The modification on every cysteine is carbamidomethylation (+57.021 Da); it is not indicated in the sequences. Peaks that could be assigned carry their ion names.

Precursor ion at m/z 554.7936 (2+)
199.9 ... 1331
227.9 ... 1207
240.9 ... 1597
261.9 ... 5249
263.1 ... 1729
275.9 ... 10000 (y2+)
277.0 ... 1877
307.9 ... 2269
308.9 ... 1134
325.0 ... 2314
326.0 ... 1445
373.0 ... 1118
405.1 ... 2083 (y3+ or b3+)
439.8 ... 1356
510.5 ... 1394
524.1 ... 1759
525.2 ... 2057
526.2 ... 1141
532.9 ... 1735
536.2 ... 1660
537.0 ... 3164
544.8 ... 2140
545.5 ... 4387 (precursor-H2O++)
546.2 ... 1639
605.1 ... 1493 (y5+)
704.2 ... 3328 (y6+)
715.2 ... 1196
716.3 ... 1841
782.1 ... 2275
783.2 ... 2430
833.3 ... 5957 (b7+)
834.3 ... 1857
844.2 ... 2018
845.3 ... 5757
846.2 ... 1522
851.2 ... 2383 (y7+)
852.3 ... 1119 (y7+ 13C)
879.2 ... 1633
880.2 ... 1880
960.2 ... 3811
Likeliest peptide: TRFVAEETR
Confidence: firm
Modified residues: none
Formula: C47H77N15O16
Monoisotopic mass: 1107.5673 Da
Precursor mass error: +4.8 ppm
Protein: HTH-type transcriptional repressor PurR (purR, P0ACP8)
Observed mass: 1107.573 Da

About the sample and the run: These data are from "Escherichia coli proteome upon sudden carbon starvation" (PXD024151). Organism(s): Escherichia coli. Conditions of this sample: material: cells. Proteins were subjected to digestion with trypsin. Setup: LTQ Orbitrap Elite, CID. Expect fragment mass errors of up to 0.5 m/z.